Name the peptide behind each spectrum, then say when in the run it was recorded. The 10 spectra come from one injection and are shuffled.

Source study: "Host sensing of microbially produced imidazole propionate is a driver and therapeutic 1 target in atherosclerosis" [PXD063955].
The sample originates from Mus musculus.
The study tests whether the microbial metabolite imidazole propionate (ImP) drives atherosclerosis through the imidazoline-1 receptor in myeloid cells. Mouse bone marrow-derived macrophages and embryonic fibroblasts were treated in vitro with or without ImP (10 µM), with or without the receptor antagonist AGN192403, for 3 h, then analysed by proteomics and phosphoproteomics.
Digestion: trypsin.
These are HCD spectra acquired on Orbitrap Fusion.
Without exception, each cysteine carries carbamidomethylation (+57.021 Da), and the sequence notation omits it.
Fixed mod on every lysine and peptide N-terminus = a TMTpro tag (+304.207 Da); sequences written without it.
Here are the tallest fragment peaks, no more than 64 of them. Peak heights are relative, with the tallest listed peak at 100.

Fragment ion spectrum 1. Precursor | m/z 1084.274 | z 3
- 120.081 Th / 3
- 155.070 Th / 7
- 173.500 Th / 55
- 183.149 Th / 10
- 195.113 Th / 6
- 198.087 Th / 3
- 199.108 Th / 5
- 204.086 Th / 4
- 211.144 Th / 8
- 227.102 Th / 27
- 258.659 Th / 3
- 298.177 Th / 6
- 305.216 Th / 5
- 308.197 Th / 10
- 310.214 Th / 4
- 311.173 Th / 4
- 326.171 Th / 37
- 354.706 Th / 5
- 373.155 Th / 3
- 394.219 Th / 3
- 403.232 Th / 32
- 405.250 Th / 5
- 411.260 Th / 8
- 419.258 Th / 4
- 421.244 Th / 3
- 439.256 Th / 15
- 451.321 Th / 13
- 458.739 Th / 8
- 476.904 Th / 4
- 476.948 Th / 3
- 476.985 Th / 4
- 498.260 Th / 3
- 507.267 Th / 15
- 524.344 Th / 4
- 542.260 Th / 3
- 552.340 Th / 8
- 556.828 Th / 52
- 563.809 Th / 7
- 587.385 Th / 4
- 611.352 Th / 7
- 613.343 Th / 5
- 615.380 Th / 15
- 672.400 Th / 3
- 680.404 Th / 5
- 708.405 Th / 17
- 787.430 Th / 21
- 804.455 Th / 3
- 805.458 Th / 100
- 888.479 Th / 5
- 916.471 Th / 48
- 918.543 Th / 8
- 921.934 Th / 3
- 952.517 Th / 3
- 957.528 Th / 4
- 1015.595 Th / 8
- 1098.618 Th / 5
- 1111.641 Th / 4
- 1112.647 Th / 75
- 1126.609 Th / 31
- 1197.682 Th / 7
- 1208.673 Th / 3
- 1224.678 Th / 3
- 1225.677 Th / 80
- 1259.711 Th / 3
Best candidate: GGPVGDEPLVPEVILQSFPPLPPCK
P(correct): 99%
Fragment annotation: {"immonium F": 120.081, "internal PL-CO": 183.149, "internal PP": 195.113, "internal EP-CO": 199.108, "internal PL": 211.144, "internal EP": 227.102, "whole tag": 305.216, "internal PPL": 308.197, "internal PLV": 310.214, "internal GPVG": 311.173, "internal VPE": 326.171, "y(3)++": 354.706, "y(4)++": 403.232, "internal PPLP": 405.250, "b(2)": 419.258, "internal EPLV": 439.256, "y(1)": 451.321, "internal PEVIL": 552.340, "y(7)++": 556.828, "a(4)": 587.385, "y(2)": 611.352, "b(4)": 615.380, "b(5)": 672.400, "internal PEVILQ": 680.404, "y(3)": 708.405, "b(6)": 787.430, "y(4)": 805.458, "a(7)": 888.479, "b(7)": 916.471, "y(5)": 918.543, "y(6)": 1015.595, "a(9)": 1098.618, "y(7)": 1112.647, "b(9)": 1126.609, "a(10)": 1197.682, "b(10)": 1225.677, "y(8)": 1259.711}
Recorded at 342.6 min

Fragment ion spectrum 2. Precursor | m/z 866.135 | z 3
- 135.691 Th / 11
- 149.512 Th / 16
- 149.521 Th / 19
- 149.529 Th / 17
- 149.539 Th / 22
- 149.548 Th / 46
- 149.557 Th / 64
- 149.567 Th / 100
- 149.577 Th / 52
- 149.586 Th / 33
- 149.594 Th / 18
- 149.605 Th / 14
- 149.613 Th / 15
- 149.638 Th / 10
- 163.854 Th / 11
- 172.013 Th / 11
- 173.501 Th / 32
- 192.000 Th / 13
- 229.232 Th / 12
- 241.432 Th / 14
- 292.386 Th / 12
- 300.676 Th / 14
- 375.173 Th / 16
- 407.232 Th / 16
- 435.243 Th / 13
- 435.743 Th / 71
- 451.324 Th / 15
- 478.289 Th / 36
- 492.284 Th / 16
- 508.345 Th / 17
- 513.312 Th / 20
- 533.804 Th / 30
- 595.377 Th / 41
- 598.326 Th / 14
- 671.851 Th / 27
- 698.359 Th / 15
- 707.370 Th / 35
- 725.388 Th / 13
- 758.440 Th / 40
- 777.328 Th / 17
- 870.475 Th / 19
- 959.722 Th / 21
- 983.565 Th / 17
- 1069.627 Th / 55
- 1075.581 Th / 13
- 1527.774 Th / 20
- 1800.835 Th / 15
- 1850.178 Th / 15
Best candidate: AHSVNGITEEANPTIYSGK
P(correct): 99%
Fragment annotation: {"b(3)++": 300.676, "b(5)++": 407.232, "b(6)++": 435.743, "y(1)": 451.324, "b(7)++": 492.284, "y(2)": 508.345, "b(2)": 513.312, "b(8)-H2O++": 533.804, "y(3)": 595.377, "b(9)-H2O++": 598.326, "b(10)++": 671.851, "b(11)-H2O++": 698.359, "b(11)++": 707.370, "y(4)": 758.440, "b(6)": 870.475, "b(7)": 983.565, "y(7)": 1069.627, "b(12)": 1527.774}
Recorded at 95.3 min

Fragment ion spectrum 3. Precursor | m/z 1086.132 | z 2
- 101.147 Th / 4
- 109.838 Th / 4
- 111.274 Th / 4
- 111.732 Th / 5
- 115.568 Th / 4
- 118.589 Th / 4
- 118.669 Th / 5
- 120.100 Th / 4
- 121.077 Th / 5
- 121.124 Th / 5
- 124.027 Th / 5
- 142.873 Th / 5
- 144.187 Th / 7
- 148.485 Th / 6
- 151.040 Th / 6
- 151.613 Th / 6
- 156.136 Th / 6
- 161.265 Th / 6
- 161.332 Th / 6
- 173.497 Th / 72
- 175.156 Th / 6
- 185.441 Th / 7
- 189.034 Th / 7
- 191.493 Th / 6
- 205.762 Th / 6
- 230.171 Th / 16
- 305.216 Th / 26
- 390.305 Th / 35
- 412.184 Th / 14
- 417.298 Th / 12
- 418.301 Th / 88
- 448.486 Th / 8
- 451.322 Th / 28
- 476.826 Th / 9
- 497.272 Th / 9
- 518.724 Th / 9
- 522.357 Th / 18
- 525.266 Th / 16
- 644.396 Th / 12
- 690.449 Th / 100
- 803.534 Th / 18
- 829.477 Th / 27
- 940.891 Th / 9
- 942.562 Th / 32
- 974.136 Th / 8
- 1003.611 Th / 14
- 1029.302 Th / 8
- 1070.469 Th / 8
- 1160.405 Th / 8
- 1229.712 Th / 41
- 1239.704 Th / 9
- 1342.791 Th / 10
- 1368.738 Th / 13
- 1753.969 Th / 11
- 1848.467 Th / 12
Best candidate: LPEGQLPEAELPAAK
P(correct): 99%
Fragment annotation: {"whole tag": 305.216, "a(1)": 390.305, "internal PEGQ": 412.184, "b(1)": 418.301, "y(1)": 451.322, "y(2)": 522.357, "internal PEGQL": 525.266, "b(3)": 644.396, "y(4)": 690.449, "y(5)": 803.534, "b(5)": 829.477, "b(6)": 942.562, "y(7)": 1003.611, "y(9)": 1229.712, "b(9)": 1239.704, "y(10)": 1342.791, "b(10)": 1368.738, "y(14)": 1753.969}
Recorded at 194.1 min

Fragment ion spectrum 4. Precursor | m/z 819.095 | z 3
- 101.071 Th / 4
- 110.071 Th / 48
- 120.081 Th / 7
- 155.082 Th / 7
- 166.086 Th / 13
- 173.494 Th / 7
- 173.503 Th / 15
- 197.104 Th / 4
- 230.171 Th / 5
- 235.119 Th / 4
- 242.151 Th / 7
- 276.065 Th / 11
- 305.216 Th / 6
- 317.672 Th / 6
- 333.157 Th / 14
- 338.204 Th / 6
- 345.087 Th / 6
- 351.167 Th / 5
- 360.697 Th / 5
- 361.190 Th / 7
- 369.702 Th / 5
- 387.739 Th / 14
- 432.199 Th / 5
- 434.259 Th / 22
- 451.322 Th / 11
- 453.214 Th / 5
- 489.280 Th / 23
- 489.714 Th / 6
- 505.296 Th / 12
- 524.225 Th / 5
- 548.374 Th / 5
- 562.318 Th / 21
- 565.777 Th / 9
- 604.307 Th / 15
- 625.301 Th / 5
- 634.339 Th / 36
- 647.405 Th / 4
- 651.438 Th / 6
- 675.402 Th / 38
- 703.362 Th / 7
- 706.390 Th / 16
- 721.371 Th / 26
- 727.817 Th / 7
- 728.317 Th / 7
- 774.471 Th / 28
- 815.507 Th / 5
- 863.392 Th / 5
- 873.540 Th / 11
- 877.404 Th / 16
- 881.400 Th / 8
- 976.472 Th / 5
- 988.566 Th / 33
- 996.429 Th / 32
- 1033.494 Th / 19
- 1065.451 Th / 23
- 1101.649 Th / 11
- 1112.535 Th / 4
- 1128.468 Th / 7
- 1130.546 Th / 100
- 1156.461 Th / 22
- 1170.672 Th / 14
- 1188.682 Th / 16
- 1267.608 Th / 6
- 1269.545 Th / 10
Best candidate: EQIVVDLSHPGVSADDQVSR
P(correct): 99%
Fragment annotation: {"immonium Q": 101.071, "immonium H": 110.071, "internal PG": 155.082, "internal HP": 235.119, "internal QI": 242.151, "whole tag": 305.216, "y(6)-H2O++": 351.167, "b(1)": 434.259, "internal DLSH": 453.214, "y(4)": 489.280, "b(2)": 562.318, "y(11)++": 565.777, "y(5)": 604.307, "y(12)-H2O++": 625.301, "a(3)": 647.405, "b(3)": 675.402, "b(4)": 774.471, "b(5)": 873.540, "y(8)": 877.404, "y(9)": 976.472, "b(6)": 988.566, "y(10)": 1033.494, "b(7)": 1101.649, "y(11)-H2O": 1112.535, "y(11)": 1130.546, "b(8)-H2O": 1170.672, "b(8)": 1188.682, "y(12)": 1267.608}
Recorded at 137.7 min

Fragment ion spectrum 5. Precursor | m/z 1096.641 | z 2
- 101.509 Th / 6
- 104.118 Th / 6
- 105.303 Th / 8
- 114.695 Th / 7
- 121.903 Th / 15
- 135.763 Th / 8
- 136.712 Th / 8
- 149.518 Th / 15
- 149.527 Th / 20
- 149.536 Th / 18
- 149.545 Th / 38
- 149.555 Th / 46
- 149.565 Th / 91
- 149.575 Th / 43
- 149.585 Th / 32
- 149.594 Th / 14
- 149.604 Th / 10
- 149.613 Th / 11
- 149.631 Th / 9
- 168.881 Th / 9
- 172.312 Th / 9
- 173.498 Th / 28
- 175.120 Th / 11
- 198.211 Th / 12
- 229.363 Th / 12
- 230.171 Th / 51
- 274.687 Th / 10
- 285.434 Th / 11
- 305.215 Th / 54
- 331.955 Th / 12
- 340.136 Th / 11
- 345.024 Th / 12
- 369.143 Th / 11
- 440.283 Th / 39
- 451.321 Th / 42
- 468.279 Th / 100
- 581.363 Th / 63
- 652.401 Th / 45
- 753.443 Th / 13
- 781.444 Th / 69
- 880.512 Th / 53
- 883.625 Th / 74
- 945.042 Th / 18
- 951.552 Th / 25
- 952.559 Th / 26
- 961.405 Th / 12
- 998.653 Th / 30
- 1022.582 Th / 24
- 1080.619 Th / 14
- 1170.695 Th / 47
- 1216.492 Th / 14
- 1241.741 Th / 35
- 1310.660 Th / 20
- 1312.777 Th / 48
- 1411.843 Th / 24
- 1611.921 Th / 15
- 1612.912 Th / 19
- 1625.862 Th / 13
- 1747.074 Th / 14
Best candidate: YLAEVAAGDDKK
P(correct): 99%
Fragment annotation: {"whole tag": 305.215, "a(1)": 440.283, "y(1)": 451.321, "b(1)": 468.279, "b(2)": 581.363, "b(3)": 652.401, "a(4)": 753.443, "b(4)": 781.444, "b(5)": 880.512, "y(2)": 883.625, "b(6)": 951.552, "b(6) iso1": 952.559, "y(3)": 998.653, "b(7)": 1022.582, "y(5)": 1170.695, "y(6)": 1241.741, "y(7)": 1312.777, "y(8)": 1411.843, "y(10)": 1611.921, "y(10) iso1": 1612.912}
Recorded at 114.9 min

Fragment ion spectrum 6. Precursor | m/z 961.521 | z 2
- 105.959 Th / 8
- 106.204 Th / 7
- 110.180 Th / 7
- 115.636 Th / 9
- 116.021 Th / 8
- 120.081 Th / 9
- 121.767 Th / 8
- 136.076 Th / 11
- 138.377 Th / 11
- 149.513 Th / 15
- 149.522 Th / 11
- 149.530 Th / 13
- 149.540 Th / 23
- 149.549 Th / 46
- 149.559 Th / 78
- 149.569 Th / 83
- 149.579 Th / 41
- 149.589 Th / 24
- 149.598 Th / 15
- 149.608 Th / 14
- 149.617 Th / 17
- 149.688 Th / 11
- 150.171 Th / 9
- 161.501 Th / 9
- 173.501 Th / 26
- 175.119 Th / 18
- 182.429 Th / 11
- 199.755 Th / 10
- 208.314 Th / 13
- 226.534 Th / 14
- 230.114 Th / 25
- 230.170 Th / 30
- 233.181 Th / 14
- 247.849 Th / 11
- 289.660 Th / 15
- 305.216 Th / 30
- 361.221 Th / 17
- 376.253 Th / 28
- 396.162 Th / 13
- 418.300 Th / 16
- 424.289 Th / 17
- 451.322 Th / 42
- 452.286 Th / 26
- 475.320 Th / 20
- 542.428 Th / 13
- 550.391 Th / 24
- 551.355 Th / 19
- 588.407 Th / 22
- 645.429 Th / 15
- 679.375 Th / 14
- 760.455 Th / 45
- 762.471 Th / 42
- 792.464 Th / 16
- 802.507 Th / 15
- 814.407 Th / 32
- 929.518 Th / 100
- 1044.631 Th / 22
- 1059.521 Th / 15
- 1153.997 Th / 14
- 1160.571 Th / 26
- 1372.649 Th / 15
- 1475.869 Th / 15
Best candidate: FVGSCGFTPDVK
P(correct): 99%
Fragment annotation: {"immonium F": 120.081, "whole tag": 305.216, "a(1)": 424.289, "y(1)": 451.322, "b(1)": 452.286, "y(2)": 550.391, "b(2)": 551.355, "y(4)": 762.471, "b(7)": 1059.521, "b(8)": 1160.571, "b(10)": 1372.649}
Recorded at 170.5 min

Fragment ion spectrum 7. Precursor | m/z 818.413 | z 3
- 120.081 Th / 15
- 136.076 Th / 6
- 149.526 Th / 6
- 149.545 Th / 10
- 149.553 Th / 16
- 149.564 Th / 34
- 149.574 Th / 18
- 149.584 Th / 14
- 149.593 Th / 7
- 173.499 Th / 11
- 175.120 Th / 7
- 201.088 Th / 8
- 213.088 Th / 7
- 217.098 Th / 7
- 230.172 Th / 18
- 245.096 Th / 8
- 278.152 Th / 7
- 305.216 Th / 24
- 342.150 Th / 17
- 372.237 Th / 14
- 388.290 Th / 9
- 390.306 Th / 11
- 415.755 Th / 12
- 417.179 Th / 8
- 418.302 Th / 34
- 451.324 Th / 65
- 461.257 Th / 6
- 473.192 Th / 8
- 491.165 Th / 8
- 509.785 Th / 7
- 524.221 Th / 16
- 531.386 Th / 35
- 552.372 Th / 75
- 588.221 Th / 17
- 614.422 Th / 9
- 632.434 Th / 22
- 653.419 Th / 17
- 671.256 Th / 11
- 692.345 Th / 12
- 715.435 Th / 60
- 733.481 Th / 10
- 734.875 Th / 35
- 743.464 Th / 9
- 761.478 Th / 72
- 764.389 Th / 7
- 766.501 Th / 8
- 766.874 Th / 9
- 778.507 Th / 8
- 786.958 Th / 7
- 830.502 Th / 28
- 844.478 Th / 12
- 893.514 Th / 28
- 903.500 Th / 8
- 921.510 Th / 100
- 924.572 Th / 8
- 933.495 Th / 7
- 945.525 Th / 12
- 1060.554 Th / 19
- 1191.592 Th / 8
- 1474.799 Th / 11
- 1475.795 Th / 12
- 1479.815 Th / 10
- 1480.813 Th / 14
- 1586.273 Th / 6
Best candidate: LLTECPPM(+15.99)MDTEYTK
P(correct): 90%
Other possibilities: LLTECPPMM(+15.99)DTEYTK (confidence 10%)
The peaks do not settle the modification site.
Fragment annotation (top candidate): {"immonium Y": 136.076, "internal PM(+15.99)": 245.096, "whole tag": 305.216, "internal PPM(+15.99)": 342.150, "a(1)": 390.306, "b(1)": 418.302, "y(1)": 451.324, "internal PPM(+15.99)M": 473.192, "internal PM(+15.99)MD": 491.165, "b(2)": 531.386, "y(2)": 552.372, "internal PPM(+15.99)MD": 588.221, "b(3)-H2O": 614.422, "b(3)": 632.434, "y(3)": 715.435, "a(4)": 733.481, "y(10)-CH4SO++": 734.875, "b(4)-H2O": 743.464, "b(4)": 761.478, "y(10)++": 766.874, "y(4)": 844.478, "a(5)": 893.514, "b(5)-H2O": 903.500, "b(5)": 921.510, "y(5)": 945.525, "y(6)": 1060.554, "y(7)": 1191.592}
Recorded at 183.3 min

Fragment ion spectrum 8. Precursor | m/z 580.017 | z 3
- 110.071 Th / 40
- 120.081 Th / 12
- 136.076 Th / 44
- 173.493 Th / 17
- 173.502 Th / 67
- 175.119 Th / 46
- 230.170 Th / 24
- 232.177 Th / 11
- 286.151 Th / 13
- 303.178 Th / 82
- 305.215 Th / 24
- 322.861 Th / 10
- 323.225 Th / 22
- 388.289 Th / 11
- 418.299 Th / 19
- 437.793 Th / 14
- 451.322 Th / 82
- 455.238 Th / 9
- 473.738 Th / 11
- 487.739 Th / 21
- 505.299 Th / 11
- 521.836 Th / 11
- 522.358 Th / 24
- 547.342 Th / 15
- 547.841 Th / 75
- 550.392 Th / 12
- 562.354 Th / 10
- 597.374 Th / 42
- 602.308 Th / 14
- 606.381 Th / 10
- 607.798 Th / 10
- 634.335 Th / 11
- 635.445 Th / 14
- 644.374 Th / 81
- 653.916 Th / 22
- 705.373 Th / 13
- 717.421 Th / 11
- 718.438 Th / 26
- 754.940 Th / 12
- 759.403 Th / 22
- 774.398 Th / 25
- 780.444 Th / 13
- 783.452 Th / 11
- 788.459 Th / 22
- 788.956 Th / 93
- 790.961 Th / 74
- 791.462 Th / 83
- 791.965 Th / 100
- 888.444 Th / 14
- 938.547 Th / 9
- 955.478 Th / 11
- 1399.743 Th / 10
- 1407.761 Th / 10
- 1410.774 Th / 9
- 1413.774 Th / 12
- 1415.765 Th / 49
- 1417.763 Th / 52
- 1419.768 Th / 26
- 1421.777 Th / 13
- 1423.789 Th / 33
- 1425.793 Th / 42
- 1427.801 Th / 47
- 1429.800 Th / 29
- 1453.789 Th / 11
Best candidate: LKEDVLEQR
P(correct): 99%
Fragment annotation: {"y(1)": 175.119, "y(2)-NH3": 286.151, "y(2)": 303.178, "whole tag": 305.215, "b(1)": 418.299, "b(4)++": 547.841, "b(5)++": 597.374, "y(5)": 644.374, "b(6)++": 653.916, "b(7)++": 718.438, "y(6)": 759.403, "y(7)": 888.444}
Recorded at 88.5 min

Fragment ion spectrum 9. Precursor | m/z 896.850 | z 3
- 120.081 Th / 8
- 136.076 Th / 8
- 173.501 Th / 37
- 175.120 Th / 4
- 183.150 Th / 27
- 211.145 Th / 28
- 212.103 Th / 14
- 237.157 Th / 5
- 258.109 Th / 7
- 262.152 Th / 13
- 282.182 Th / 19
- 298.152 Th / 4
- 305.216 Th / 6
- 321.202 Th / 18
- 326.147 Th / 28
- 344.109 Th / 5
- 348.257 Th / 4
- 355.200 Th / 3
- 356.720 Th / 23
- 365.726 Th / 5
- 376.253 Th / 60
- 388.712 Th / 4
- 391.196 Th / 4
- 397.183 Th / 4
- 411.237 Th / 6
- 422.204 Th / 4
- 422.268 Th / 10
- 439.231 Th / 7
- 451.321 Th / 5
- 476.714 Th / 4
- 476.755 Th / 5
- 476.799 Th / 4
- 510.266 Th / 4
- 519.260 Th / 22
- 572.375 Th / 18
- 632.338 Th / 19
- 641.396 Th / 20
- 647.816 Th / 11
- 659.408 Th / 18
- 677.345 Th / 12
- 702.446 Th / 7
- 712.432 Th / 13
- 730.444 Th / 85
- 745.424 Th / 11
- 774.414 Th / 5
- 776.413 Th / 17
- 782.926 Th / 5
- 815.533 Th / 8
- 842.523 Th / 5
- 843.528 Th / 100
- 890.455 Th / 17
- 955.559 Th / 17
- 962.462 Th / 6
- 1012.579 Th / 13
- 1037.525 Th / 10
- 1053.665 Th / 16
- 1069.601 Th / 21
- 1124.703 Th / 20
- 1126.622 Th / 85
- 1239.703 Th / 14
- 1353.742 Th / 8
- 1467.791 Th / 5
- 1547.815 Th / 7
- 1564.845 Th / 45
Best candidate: APVSALPLAPNNLGGGPIILGAESR
P(correct): 99%
Fragment annotation: {"y(1)": 175.120, "internal LP-CO": 183.150, "internal LP": 211.145, "internal PN": 212.103, "internal GAE": 258.109, "y(2)": 262.152, "internal ALP": 282.182, "whole tag": 305.216, "internal PNN": 326.147, "a(1)": 348.257, "internal PVSA": 355.200, "b(1)": 376.253, "y(3)": 391.196, "internal APNN": 397.183, "internal PNNL": 439.231, "y(5)": 519.260, "b(3)": 572.375, "y(6)": 632.338, "b(4)-H2O": 641.396, "b(4)": 659.408, "a(5)": 702.446, "b(5)-H2O": 712.432, "b(5)": 730.444, "y(7)": 745.424, "y(16)-NH3++": 774.414, "y(16)++": 782.926, "a(6)": 815.533, "b(6)": 843.528, "y(9)": 955.559, "y(10)": 1012.579, "b(8)": 1053.665, "y(11)": 1069.601, "b(9)": 1124.703, "y(12)": 1126.622, "y(13)": 1239.703, "y(14)": 1353.742, "y(15)": 1467.791, "y(16)-NH3": 1547.815, "y(16)": 1564.845}
Recorded at 287.6 min

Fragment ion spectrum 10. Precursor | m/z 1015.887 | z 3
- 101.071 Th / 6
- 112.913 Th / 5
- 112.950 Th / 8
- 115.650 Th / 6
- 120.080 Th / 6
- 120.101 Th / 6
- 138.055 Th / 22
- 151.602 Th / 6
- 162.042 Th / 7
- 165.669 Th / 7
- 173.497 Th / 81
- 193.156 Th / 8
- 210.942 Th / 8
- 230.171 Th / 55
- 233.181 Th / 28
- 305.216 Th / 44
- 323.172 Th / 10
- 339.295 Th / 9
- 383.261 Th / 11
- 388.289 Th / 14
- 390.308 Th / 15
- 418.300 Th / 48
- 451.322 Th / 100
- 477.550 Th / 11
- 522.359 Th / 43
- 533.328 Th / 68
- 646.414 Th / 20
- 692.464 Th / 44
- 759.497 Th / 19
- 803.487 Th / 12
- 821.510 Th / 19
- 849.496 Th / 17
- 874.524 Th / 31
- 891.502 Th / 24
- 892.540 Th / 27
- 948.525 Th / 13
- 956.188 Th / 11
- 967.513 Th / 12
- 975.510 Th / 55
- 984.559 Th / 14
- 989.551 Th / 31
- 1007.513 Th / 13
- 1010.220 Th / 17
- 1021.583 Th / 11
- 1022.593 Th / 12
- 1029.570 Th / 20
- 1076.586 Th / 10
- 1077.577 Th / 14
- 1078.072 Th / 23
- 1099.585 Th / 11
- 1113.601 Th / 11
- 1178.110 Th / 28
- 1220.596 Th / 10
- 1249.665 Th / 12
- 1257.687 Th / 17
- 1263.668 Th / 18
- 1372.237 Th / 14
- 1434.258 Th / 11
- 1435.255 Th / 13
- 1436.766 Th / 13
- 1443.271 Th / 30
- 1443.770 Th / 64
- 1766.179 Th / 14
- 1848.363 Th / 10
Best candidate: IDLLDDSCIKNEEAEGLAK
P(correct): 99%
Fragment annotation: {"whole tag": 305.216, "a(1)": 390.308, "b(1)": 418.300, "y(1)": 451.322, "y(2)": 522.359, "b(2)": 533.328, "b(3)": 646.414, "y(4)": 692.464, "b(4)": 759.497, "y(5)": 821.510, "b(5)": 874.524, "b(10)++": 891.502, "y(6)": 892.540, "b(11)++": 948.525, "b(6)": 989.551, "parent-NH3+++": 1010.220, "y(7)": 1021.583, "y(7) iso1": 1022.593, "b(7)": 1076.586, "b(13)++": 1077.577, "y(14)-NH3++": 1078.072}
Recorded at 226.7 min